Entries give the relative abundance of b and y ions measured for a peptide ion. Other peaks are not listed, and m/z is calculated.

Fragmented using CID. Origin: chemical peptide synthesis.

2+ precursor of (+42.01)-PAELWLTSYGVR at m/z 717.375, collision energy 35
211.108 <40> [b2] 274.187 <160> [y2]
331.209 <420> [y3] 340.150 <310> [b3]
341.680 <30> [y6(2+)] 453.234 <539> [b4]
494.272 <739> [y4] 547.803 <20> [y9(2+)]
581.304 <999> [y5] 612.325 <50> [y10(2+)]
639.314 <779> [b5] 647.843 <20> [y11(2+)]
682.352 <999> [y6] 752.398 <579> [b6]
795.436 <619> [y7] 853.445 <689> [b7]
940.477 <100> [b8] 981.515 <569> [y8]
1094.599 <130> [y9] 1103.541 <60> [b9]
1160.562 <270> [b10] 1223.642 <10> [y10]
1259.631 <370> [b11]

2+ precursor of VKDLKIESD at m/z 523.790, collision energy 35
221.077 <80> [y2] 228.171 <140> [b2]
343.198 <80> [b3] 350.119 <20> [y3]
413.755 <40> [b7(2+)] 456.282 <80> [b4]
457.271 <180> [b8(2+)] 463.203 <50> [y4]
474.256 <340> [y8(2+)] 584.377 <100> [b5]
591.298 <150> [y5] 697.461 <110> [b6]
704.383 <190> [y6] 819.409 <999> [y7]
826.503 <150> [b7] 913.535 <20> [b8]
947.504 <30> [y8]

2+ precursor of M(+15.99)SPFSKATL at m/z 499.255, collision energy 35
216.644 <10> [y4(2+)] 233.150 <100> [y2]
235.075 <370> [b2] 304.187 <10> [y3]
382.221 <220> [y7(2+)] 383.184 <30> [b7(2+)]
425.737 <150> [y8(2+)] 432.282 <40> [y4]
433.707 <470> [b8(2+)] 479.196 <50> [b4]
519.314 <50> [y5] 566.228 <30> [b5]
666.382 <40> [y6] 694.323 <30> [b6]
763.435 <999> [y7] 765.360 <170> [b7]
850.467 <20> [y8] 866.408 <230> [b8]

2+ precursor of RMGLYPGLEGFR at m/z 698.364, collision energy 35
288.149 <40> [b2] 322.187 <30> [y2]
339.682 <10> [y6(2+)] 345.170 <50> [b3]
359.689 <20> [b6(2+)] 379.209 <629> [y3]
388.200 <30> [b7(2+)] 458.254 <70> [b4]
469.740 <30> [y8(2+)] 508.251 <30> [y4]
509.263 <40> [b9(2+)] 537.774 <20> [b10(2+)]
620.313 <30> [y11(2+)] 621.318 <450> [b5]
678.357 <90> [y6] 718.370 <60> [b6]
775.392 <400> [b7] 888.476 <150> [b8]
938.473 <140> [y8] 1017.519 <999> [b9]
1051.557 <50> [y9] 1074.540 <200> [b10]
1108.579 <200> [y10] 1221.609 <260> [b11]
1239.619 <440> [y11]

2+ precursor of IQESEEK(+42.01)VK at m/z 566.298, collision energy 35
242.150 <270> [b2] 246.181 <30> [y2]
371.193 <140> [b3] 381.206 <20> [y6(2+)]
416.287 <40> [y3] 458.225 <30> [b4]
509.756 <170> [y8(2+)] 545.329 <80> [y4]
587.267 <20> [b5] 674.372 <50> [y5]
716.310 <20> [b6] 761.404 <410> [y6]
886.415 <30> [b7] 890.447 <999> [y7]
985.484 <90> [b8] 1018.505 <10> [y8]

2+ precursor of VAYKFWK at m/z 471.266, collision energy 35
147.113 <80> [y1] 171.113 <200> [b2]
304.681 <10> [y4(2+)] 305.173 <10> [b5(2+)]
333.192 <90> [y2] 334.176 <80> [b3]
386.213 <689> [y5(2+)] 398.213 <20> [b6(2+)]
421.732 <999> [y6(2+)] 462.271 <829> [b4]
480.261 <230> [y3] 608.355 <190> [y4]
609.340 <150> [b5] 771.419 <939> [y5]
795.419 <180> [b6] 842.456 <260> [y6]